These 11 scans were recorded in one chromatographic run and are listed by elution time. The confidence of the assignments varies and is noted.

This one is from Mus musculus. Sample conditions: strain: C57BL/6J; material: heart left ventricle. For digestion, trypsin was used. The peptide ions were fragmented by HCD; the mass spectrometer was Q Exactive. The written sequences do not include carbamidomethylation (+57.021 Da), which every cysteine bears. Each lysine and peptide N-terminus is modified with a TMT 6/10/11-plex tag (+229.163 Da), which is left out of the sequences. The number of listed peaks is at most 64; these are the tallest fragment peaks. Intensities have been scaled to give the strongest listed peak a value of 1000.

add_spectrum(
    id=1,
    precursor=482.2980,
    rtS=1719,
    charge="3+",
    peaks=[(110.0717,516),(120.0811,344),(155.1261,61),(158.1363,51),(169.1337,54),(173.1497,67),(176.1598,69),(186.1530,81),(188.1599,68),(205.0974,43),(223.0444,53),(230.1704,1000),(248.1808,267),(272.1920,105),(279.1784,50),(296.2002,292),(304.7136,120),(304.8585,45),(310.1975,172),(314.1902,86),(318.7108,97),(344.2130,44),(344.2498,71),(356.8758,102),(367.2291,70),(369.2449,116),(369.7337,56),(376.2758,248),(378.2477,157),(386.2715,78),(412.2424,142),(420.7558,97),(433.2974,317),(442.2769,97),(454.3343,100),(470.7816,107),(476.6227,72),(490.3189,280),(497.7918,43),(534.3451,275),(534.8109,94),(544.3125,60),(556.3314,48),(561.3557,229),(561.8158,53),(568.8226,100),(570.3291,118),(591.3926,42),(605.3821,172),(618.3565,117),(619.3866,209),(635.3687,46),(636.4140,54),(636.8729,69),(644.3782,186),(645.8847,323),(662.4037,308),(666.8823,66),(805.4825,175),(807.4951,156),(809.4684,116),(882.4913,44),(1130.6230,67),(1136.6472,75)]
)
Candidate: RIHFGATGK
Confidence: secure
Modified residues: only the fixed ones; Error: +0.4 ppm
What each peak is:
230.1704 intact tag
110.0717 H immonium
120.0811 F immonium
433.2974 y2
662.4037 y5
534.3451 y3
376.2758 y1
619.3866 b3-NH3
605.3821 y4
310.1975 b3-NH3++
412.2424 b5-NH3++
809.4684 y6
318.7108 b3++
420.7558 b5++
386.2715 b1
476.6227 precursor-NH3+++
636.4140 b3
497.7918 b7-H2O++

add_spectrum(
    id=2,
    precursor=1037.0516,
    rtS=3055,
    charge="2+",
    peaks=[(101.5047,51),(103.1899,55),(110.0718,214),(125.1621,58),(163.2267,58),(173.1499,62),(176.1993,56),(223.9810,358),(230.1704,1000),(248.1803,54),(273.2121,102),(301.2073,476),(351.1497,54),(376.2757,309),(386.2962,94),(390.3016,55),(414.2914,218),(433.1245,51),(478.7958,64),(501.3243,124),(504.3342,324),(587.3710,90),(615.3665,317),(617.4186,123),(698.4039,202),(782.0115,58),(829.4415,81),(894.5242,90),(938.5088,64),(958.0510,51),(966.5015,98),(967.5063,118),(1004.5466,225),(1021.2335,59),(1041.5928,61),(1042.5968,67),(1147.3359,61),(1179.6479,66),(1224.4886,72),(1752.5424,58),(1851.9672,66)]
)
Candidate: ALSNMM(ox)HFGGYIQK via the M+2 peak
Confidence: uncertain
Competing matches: ALSNM(ox)MHFGGYIQK via the M+2 peak, uncertain
Same sequence; the site is what is uncertain.
From protein: Troponin T, cardiac muscle (Tnnt2, P50752)
What each peak is for the leading candidate:
230.1704 intact tag
301.2073 b1
504.3342 y2
615.3665 b4
376.2757 y1
414.2914 b2
110.0718 H immonium
501.3243 b3
617.4186 y3
967.5063 b7-CH4SO M+1
273.2121 a1
966.5015 b7-CH4SO
386.2962 a2
587.3710 a4
894.5242 y6
829.4415 b6-CH4SO
1042.5968 y7 M+1
1041.5928 y7

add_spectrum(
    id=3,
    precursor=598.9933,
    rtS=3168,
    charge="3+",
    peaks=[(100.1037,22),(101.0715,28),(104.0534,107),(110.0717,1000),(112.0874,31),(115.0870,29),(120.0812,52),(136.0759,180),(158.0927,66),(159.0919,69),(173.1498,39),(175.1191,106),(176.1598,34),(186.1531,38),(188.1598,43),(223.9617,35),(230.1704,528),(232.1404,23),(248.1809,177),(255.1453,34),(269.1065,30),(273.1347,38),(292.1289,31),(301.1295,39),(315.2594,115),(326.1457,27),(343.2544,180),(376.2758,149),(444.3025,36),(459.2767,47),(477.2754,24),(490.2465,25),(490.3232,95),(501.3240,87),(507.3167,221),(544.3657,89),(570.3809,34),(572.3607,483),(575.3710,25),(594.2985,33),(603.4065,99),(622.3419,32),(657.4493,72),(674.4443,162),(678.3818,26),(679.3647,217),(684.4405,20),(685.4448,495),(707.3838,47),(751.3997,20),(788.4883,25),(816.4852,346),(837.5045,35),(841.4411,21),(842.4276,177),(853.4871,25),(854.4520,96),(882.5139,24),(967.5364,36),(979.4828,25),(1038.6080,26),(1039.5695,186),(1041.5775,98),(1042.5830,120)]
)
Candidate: LTGAIMHYGN(deam)MK
Confidence: secure
Modified residues: deamidation on N10; Error: +0.4 ppm; From protein: Myosin-6 (Myh6, Q02566)
What each peak is:
110.0717 H immonium
230.1704 intact tag
685.4448 b5
572.3607 b4
816.4852 b6
507.3167 y2
679.3647 y4
136.0759 Y immonium
343.2544 b1
842.4276 y5
376.2758 y1
315.2594 a1
104.0534 M immonium
544.3657 a4
501.3240 b3
657.4493 a5
301.1295 internal-HY
273.1347 internal-HY-CO
444.3025 b2
622.3419 y3
269.1065 internal-MH
788.4883 a6
490.2465 y6++
979.4828 y6
477.2754 b7++

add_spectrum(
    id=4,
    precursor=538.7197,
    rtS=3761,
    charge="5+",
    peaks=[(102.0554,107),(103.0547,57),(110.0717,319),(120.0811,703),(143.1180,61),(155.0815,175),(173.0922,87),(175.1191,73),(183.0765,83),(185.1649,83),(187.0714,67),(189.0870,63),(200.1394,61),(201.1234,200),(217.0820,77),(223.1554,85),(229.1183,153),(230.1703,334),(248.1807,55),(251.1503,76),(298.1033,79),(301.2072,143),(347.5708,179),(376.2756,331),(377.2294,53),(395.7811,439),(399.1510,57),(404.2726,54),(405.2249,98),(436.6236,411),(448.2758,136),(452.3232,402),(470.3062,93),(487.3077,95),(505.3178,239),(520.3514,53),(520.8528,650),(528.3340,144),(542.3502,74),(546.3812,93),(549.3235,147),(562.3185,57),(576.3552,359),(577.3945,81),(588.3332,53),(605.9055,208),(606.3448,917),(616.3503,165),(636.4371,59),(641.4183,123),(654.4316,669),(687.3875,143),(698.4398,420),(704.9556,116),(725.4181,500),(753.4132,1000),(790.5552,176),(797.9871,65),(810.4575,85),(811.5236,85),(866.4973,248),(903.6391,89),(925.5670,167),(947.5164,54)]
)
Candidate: AFTGFIVEADTPGIHIGKK via the M+1 peak
Confidence: secure
Modified residues: only the fixed ones; From protein: Medium-chain specific acyl-CoA dehydrogenase, mitochondrial (Acadm, P45952)
What each peak is:
753.4132 b5
606.3448 b4
120.0811 F immonium
654.4316 y8++
520.8528 y5++
725.4181 a5
395.7811 y3++
436.6236 y8+++
452.3232 y4++
230.1703 intact tag
376.2756 y1
110.0717 H immonium
866.4973 b6
605.9055 y7++
201.1234 internal-VE-CO
347.5708 y5+++
790.5552 y3
155.0815 internal-PG
229.1183 internal-VE
549.3235 b3
301.2072 b1
448.2758 b2
704.9556 y9++
102.0554 E immonium
405.2249 internal-PGIH
470.3062 y9+++
903.6391 y4
223.1554 internal-IH-CO
577.3945 y6++
217.0820 internal-DT
251.1503 internal-IH
187.0714 internal-AD
797.9871 y11++
189.0870 internal-DT-CO
404.2726 y7+++
588.3332 b4-H2O

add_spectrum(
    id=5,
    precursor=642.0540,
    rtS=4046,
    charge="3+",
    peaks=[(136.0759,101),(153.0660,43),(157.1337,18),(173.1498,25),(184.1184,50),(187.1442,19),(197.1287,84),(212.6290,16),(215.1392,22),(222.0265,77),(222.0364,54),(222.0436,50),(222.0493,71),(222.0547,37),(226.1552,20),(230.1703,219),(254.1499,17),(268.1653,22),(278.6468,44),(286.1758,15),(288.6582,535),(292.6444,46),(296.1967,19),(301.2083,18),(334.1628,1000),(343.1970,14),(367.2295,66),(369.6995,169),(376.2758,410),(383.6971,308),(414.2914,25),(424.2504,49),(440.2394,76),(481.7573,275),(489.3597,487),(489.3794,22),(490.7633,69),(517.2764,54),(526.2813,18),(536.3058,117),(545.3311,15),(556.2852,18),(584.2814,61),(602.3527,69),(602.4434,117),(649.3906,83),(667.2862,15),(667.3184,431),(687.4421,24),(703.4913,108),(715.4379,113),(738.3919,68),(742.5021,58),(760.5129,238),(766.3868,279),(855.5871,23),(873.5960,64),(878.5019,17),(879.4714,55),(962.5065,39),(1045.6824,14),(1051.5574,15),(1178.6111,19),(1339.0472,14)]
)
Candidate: HGCT(-h2o)VLTALGTILK
Confidence: probable
Modified residues: dehydration on T4; Error: +1.1 ppm; From protein: Myoglobin (Mb, P04247)
What each peak is:
334.1628 b4++
489.3597 y2
667.3184 b4
376.2758 y1
383.6971 b5++
766.3868 b5
481.7573 b7-H2O++
760.5129 y5
230.1703 intact tag
602.4434 y3
703.4913 y4
197.1287 internal-LT-H2O
440.2394 b6++
490.7633 b7++
738.3919 a5
367.2295 b1
873.5960 y6
584.2814 b3
742.5021 y5-H2O
879.4714 b6
517.2764 b8-H2O++
184.1184 b1++
424.2504 b2
292.6444 b3++
962.5065 b7-H2O
855.5871 y6-H2O
215.1392 internal-LT
268.1653 internal-LTA-H2O
187.1442 internal-LT-CO
296.1967 internal-T(-h2o)VL
556.2852 a3
526.2813 b8++
212.6290 b2++
286.1758 internal-LTA
1051.5574 b8
343.1970 internal-TALG
1045.6824 y8

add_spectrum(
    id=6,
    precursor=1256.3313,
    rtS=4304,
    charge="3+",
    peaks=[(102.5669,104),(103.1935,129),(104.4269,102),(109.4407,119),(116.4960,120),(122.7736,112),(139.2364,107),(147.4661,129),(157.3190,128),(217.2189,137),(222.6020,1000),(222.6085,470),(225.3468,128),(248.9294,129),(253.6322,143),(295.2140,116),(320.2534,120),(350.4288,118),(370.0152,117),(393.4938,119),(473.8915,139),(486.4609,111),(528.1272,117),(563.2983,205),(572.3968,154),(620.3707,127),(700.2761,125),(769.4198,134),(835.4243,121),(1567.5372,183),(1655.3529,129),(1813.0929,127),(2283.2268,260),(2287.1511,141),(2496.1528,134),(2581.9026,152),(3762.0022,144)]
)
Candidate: AFPSHLENPLASVQPGLMSCPQTLSNTSPVK via the M+1 peak
Confidence: uncertain
What each peak is:
563.2983 b8++
572.3968 y3
769.4198 b5

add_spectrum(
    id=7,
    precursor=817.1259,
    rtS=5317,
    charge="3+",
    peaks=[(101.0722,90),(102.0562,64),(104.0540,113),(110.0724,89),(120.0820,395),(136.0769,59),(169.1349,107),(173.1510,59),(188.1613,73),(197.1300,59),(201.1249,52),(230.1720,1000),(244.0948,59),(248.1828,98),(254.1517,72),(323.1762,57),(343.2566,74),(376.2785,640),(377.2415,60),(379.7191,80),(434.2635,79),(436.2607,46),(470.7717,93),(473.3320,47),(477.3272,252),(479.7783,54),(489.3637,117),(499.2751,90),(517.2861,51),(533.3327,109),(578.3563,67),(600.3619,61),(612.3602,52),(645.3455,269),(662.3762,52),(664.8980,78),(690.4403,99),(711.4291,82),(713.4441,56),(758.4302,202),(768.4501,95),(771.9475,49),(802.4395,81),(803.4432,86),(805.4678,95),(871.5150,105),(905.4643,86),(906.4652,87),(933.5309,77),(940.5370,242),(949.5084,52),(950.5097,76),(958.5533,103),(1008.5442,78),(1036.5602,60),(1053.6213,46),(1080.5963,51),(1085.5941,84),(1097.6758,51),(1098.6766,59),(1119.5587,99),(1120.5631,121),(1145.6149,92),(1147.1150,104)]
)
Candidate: ASEQILSLVAQFQN(deam)NSKL
Confidence: probable
Modified residues: deamidation on N14; Error: -2.9 ppm; From protein: Malonyl-CoA decarboxylase, mitochondrial (Mlycd, Q99J39)
What each peak is:
230.1720 intact tag
120.0820 F immonium
645.3455 b4
940.5370 b7-H2O
758.4302 b5
489.3637 y2
871.5150 b6
958.5533 b7
690.4403 y4
805.4678 y5
499.2751 b3-H2O
101.0722 Q immonium
933.5309 y6
102.0562 E immonium
517.2861 b3
1080.5963 y7
1053.6213 b8-H2O

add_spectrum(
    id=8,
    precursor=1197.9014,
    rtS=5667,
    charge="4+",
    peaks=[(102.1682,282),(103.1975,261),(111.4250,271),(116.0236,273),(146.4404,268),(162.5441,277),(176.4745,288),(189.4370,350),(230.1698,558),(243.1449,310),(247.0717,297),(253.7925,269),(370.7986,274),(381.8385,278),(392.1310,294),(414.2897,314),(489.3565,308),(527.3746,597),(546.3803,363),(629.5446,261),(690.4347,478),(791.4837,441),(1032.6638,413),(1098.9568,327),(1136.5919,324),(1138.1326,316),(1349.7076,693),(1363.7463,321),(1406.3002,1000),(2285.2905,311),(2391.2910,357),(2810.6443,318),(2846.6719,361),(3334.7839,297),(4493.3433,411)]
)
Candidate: LALYTACGGVNPQQCLPVLLDVGTNNEELLRDPLYIGLK via the M+3 peak
Confidence: outside chance
Competing matches: LALYTACGGVNPQQCLPVLLDVGTN(deam)NEELLRDPLYIGLK via the M+2 peak, outside chance; LALYTACGGVNPQQCLPVLLDVGTNN(deam)EELLRDPLYIGLK via the M+2 peak, outside chance
Either deamidation, or the instrument picked a heavier isotope.
What each peak is for the leading candidate:
1349.7076 b11
527.3746 b3
230.1698 intact tag
690.4347 b4
791.4837 b5
1032.6638 y7
546.3803 y3
1136.5919 b9
414.2897 b2
489.3565 y2

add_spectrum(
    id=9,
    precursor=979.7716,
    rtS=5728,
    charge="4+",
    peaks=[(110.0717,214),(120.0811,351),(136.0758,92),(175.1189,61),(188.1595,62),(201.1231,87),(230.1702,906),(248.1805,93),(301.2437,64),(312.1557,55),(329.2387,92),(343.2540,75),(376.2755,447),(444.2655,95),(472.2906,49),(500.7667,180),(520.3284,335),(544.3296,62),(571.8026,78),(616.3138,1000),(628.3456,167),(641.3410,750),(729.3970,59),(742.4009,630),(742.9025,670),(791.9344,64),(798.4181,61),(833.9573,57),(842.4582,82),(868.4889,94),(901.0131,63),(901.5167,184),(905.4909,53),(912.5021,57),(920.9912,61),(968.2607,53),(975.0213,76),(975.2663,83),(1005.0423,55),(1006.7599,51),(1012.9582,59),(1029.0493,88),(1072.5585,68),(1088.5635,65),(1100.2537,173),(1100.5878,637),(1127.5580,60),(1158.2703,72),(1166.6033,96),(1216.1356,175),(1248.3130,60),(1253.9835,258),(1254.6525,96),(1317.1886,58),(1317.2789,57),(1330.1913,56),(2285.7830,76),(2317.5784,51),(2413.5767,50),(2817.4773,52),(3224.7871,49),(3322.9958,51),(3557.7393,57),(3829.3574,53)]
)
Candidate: VDGDIRDAAIIDVTSSFTSLVLDNVNRYDSGK via the M+2 peak
Confidence: secure
Modified residues: only the fixed ones
What each peak is:
616.3138 b4
230.1702 intact tag
641.3410 y9++
742.9025 b12++ M+1
1100.5878 y28+++ M+1
742.4009 b12++
376.2755 y1
120.0811 F immonium
520.3284 y3
500.7667 b7++
1216.1356 y20++
1100.2537 y28+++
628.3456 b10++
1166.6033 y19++
444.2655 b2
136.0758 Y immonium
329.2387 b1
1029.0493 y16++
201.1231 internal-VT
842.4582 b14++
571.8026 b9++
1072.5585 y17++
791.9344 b13++
301.2437 a1
798.4181 y5
729.3970 b5
1317.1886 b23++
1330.1913 y22++

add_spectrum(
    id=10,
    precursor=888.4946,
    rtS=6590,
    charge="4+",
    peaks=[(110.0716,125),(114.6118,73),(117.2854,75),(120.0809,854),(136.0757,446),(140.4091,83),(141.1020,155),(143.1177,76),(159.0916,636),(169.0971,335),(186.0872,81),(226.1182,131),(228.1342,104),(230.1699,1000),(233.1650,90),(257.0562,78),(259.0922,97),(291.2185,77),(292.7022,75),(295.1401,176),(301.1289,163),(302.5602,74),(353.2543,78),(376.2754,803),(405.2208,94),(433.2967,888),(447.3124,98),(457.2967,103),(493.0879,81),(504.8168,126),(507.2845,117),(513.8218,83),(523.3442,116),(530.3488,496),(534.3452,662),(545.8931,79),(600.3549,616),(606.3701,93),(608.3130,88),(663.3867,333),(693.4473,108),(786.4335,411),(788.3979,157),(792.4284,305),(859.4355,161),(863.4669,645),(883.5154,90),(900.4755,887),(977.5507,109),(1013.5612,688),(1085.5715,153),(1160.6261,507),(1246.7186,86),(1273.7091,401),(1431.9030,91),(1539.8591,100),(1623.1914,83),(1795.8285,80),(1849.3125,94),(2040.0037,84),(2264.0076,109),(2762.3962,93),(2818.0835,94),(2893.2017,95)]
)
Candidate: AEGLWNLFLPAVSGLSQVDYALIAEETGK via the M+1 peak
Confidence: probable
Modified residues: only the fixed ones; From protein: Acyl-CoA dehydrogenase family member 11 (Acad11, Q80XL6)
What each peak is:
230.1699 intact tag
433.2967 y2
900.4755 b6
120.0809 F immonium
376.2754 y1
1013.5612 b7
534.3452 y3
863.4669 y6
159.0916 W immonium
600.3549 b4
1160.6261 b8
136.0757 Y immonium
786.4335 b5
1273.7091 b9
169.0971 internal-PA
663.3867 y4
792.4284 y5
301.1289 internal-WN
141.1020 internal-PA-CO
228.1342 internal-NL
259.0922 internal-EE

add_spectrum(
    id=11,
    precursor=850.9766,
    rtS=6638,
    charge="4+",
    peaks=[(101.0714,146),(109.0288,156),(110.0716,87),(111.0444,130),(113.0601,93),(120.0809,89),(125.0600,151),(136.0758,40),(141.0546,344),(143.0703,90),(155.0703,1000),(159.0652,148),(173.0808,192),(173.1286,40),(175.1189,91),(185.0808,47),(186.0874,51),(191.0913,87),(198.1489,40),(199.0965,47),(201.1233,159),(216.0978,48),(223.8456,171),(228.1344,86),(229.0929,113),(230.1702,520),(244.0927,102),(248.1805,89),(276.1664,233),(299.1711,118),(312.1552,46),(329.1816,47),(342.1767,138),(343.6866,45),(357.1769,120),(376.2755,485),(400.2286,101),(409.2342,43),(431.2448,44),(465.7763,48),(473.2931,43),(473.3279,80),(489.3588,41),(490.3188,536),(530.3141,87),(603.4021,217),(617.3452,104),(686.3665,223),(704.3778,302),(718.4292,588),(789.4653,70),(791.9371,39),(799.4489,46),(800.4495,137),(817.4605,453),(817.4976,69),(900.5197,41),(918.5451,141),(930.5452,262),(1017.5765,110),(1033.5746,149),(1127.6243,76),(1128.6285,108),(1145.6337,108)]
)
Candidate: NSVSSLLSQLNNLLDQLGQLDTVDLNK via the M+1 peak
Confidence: probable
Modified residues: only the fixed ones; From protein: Laminin subunit gamma-1 (Lamc1, P02468)
What each peak is:
718.4292 y4
490.3188 y2
230.1702 intact tag
376.2755 y1
817.4605 b6
704.3778 b5
930.5452 b7
686.3665 b5-H2O
603.4021 y3
201.1233 internal-SL
1033.5746 y7
101.0714 Q immonium
918.5451 y6
342.1767 internal-LNN
800.4495 b6-H2O M+1
357.1769 internal-LDQ
299.1711 internal-QLG
229.0929 internal-NN
1017.5765 b8
1145.6337 b9
1128.6285 b9-H2O M+1
617.3452 b4
244.0927 internal-DQ
530.3141 b3
228.1344 internal-LN
1127.6243 b9-H2O
789.4653 a6
817.4976 y5
186.0874 internal-GQ
216.0978 internal-SQ
329.1816 internal-LSQ
799.4489 b6-H2O
431.2448 b2
473.2931 y2-NH3
173.1286 internal-SL-CO